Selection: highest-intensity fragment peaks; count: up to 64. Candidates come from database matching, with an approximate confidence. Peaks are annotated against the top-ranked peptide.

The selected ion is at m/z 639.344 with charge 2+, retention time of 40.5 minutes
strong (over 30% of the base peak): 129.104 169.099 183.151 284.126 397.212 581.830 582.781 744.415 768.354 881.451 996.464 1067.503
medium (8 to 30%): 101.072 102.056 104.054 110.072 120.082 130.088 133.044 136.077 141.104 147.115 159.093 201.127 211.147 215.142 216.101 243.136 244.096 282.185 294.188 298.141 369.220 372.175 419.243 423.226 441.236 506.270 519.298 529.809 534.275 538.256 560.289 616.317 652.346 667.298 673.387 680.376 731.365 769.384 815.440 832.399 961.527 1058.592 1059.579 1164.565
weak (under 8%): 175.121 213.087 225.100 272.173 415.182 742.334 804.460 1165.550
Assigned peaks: 175.12 y1, 272.17 y2, 744.42 y6, 881.45 y7, 441.24 y7^2+, 581.83 y10^2+, 213.09 b2, 284.13 b3, 397.21 b4, 534.28 b5, 282.19 internal-PAL, 419.24 internal-PALH, 102.06 imm(E), 110.07 imm(H), 120.08 imm(F)
Proposed peptide: DPALHPFEVPR (confident)
Modified residues: none
Formula: C59H88N16O16
Monoisotopic mass: 1276.6564 Da
Protein match: DDB1- and CUL4-associated factor 13 (DCAF13, Q9NV06)
Location: 29-39
Organism: Homo sapiens
Cleavage: one end was not made by the enzyme

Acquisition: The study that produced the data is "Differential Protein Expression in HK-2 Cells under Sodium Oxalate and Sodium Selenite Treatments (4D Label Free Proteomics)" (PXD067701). Species sampled: Homo sapiens. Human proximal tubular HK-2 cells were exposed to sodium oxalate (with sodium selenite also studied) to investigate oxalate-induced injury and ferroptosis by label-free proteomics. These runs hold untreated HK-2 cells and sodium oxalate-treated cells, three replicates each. Sample details: strain: HK-2; material: cells. Digest: trypsin. These are HCD spectra acquired on Q Exactive.